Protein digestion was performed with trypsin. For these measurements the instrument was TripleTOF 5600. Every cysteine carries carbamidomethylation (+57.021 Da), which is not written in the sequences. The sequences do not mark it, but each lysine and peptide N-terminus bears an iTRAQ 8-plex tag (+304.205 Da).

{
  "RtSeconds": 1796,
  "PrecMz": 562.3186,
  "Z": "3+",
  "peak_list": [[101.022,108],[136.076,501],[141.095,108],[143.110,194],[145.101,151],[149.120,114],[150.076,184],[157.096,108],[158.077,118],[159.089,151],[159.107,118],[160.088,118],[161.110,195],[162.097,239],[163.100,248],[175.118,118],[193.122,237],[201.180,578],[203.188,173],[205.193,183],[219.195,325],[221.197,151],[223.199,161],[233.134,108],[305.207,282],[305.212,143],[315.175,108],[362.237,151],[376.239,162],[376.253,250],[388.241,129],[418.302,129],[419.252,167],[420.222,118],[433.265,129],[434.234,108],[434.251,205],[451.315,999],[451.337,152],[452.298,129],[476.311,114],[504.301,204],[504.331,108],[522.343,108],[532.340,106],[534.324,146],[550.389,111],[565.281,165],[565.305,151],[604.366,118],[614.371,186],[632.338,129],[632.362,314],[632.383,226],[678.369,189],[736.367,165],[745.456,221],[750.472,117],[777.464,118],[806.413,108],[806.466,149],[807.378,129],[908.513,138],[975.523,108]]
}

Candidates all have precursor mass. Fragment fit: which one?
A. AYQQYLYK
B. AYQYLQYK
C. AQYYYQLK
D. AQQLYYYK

D
Series b and y, matched ions: 3 for A, 3 for B, 3 for C and 7 for D.

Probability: 99%
Annotated peaks: y1 at 451.315; immonium Y at 136.076; b3 at 632.362; b1 at 376.253; b4 at 745.456; b2 at 504.301; y2 at 614.371; intact tag at 305.212; b5 at 908.513; a3 at 604.366; a2 at 476.311